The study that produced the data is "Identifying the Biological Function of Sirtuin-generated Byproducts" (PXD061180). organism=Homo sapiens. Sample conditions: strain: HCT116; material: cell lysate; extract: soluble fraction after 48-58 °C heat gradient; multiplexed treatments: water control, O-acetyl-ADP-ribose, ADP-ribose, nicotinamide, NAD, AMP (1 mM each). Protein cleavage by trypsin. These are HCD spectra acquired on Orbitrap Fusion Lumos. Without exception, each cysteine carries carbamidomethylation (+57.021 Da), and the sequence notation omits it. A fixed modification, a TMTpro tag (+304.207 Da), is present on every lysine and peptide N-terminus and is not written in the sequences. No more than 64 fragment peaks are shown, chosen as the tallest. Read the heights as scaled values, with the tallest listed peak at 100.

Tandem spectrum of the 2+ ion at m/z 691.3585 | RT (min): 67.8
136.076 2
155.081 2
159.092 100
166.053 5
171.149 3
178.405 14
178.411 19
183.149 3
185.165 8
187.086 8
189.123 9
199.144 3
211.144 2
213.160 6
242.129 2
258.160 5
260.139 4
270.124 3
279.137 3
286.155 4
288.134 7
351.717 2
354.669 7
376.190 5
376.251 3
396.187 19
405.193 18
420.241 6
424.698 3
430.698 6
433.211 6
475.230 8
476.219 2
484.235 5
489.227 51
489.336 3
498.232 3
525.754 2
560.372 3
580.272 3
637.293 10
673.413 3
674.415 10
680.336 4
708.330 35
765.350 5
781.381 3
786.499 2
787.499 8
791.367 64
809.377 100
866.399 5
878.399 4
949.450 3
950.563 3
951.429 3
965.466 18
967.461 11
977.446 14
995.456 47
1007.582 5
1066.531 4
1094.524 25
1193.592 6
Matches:
- DCGATWVVLG - secure, 99%
Chemical formula: C55[13C]7H97N13[15N]2O18S
Calculated mass: 1380.7032 Da
Matched intensity: 64%
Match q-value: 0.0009
Protein: Triosephosphate isomerase (TPI1, P60174)
Location: 86-95
Species: Homo sapiens
Cleavage: one end was not made by the enzyme
Stretches of unproven order: L9-G10
Explained peaks:
| m/z | ion |
|---|---|
| 159.092 | W immonium |
| 171.149 | int. VV-CO |
| 185.165 | int. VL-CO |
| 189.123 | y2 |
| 199.144 | int. VV |
| 213.160 | int. VL |
| 258.160 | int. WV-CO |
| 260.139 | int. TW-CO |
| 270.124 | int. TW-H2O |
| 286.155 | int. WV |
| 288.134 | int. TW |
| 420.241 | b1 |
| 580.272 | b2 |
| 637.293 | b3 |
| 680.336 | a4 |
| 708.330 | b4 |
| 781.381 | a5 |
| 791.367 | b5-H2O |
| 809.377 | b5 |
| 967.461 | a6 |
| 977.446 | b6-H2O |
| 995.456 | b6 |
| 1066.531 | a7 |
| 1094.524 | b7 |
| 1193.592 | b8 |